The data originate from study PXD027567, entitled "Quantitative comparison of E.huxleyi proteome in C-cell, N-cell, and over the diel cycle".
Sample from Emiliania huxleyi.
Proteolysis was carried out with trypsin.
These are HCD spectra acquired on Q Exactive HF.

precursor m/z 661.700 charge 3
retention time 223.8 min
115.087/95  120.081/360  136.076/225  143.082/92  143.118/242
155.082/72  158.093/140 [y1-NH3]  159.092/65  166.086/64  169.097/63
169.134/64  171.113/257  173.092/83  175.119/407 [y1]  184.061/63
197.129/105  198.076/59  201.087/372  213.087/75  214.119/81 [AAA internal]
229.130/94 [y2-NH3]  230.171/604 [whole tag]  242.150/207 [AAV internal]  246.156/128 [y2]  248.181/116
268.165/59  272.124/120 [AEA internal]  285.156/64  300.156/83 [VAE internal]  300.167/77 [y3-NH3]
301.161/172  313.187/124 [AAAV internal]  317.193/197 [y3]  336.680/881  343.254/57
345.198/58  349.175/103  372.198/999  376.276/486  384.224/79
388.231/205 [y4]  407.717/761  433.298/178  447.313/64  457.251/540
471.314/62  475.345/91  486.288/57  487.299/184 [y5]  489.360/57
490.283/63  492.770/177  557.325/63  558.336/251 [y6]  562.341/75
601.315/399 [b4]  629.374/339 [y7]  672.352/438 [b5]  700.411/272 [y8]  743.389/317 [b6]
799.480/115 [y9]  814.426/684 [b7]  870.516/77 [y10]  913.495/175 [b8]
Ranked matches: {"[TMT6plex]-EGGQAAAVAEAVAAAVAAAR": "99%"}
Chemical formula: C81[13C]4H144N25[15N]O28
Calculated monoisotopic mass: 1982.0748 Da
Explained intensity: 43%
Backbone bonds with an ion: 15 of 19
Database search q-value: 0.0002
Source protein: Uncharacterized protein (EMIHUDRAFT_100546, R1CU27)
Protein's organism: Emiliania huxleyi
Neutral mass: 1982.078 Da
Residues the ladder does not order: E1-Q4, A9-E10